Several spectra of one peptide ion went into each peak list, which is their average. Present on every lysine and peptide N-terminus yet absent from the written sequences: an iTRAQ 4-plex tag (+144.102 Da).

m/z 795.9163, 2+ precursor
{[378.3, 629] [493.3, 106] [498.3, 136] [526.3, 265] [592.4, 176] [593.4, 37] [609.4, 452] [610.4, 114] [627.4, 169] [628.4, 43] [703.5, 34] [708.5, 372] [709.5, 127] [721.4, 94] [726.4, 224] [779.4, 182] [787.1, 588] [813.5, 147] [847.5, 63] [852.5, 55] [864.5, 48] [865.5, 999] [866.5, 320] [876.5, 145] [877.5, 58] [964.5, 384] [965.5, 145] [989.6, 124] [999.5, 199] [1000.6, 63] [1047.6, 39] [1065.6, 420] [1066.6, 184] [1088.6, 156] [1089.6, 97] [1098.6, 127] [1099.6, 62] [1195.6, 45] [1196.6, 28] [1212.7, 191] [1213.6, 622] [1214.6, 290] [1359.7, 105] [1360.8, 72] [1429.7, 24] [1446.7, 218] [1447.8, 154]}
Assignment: SFFTVSGEVDSK (prob. 0.99)
Monoisotopic mass: 1589.8181 Da
Protein match: Mitochondrial outer membrane protein porin 3 (VDAC3, Q9SMX3)
Protein's organism: Arabidopsis thaliana
Order taken from the database: S11-K12
Ion assignments: 865.5 -> y7, 378.3 -> y2, 1213.6 -> b10, 787.1 -> prec-H2O 2+, 609.4 -> b4-H2O, 1065.6 -> y9, 964.5 -> y8, 708.5 -> b5-H2O, 866.5 -> y7 iso1, 1214.6 -> b10 iso1, 526.3 -> b3, 726.4 -> b5, 999.5 -> b8, 1212.7 -> y10, 1066.6 -> y9 iso1, 592.4 -> y4, 627.4 -> b4, 813.5 -> b6, 965.5 -> y8 iso1, 498.3 -> a3, 1098.6 -> b9, 709.5 -> b5-H2O iso1, 610.4 -> b4-H2O iso1, 493.3 -> y3, 1359.7 -> y11, 721.4 -> y5, 1360.8 -> y11 iso1, 847.5 -> y7-H2O, 1000.6 -> b8 iso1, 1099.6 -> b9 iso1, 852.5 -> b7-H2O, 628.4 -> b4 iso1, 1047.6 -> y9-H2O, 593.4 -> y4 iso1, 703.5 -> y5-H2O

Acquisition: Taxon: Arabidopsis thaliana. These are CID spectra. Fragment masses are of low resolution, good to about 0.5 m/z.